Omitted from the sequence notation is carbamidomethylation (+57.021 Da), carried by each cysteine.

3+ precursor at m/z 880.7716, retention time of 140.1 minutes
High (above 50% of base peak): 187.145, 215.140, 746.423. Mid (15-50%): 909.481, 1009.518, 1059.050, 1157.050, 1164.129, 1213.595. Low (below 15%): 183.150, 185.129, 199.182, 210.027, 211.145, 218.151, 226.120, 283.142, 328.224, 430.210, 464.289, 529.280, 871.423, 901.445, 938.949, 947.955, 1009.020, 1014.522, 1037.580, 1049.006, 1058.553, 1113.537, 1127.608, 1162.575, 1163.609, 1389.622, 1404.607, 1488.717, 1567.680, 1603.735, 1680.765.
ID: TLLSEAEFRDYYDKYPGQFVAK 99%
Modified residues: none; Formula: C123H178N28O37; Theoretical neutral mass: 2639.2908 Da; Mass error: +0.8 ppm; Matched intensity: 70%; Cleavages seen: 11 of 21; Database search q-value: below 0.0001
Peaks accounted for: 187.145 a2+; 215.140 b2+; 218.151 y2+; 283.142 PGQ internal; 328.224 b3+; 430.210 PGQF internal; 464.289 y4+; 529.280 PGQFV internal; 746.423 y7+; 909.481 y8+; 938.949 b15-H2O++; 947.955 b15++; 1037.580 y9+; 1049.006 y17++; 1113.537 y18++; 1157.050 y19++; 1162.575 b10+; 1213.595 y20++; 1488.717 b12+; 1603.735 b13+

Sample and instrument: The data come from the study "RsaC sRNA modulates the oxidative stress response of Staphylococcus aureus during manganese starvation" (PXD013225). The biological material was derived from Staphylococcus aureus. Sample conditions: material: cytoplasmic proteins; method: label-free nanoLC-MS/MS. The proteins underwent trypsin digestion.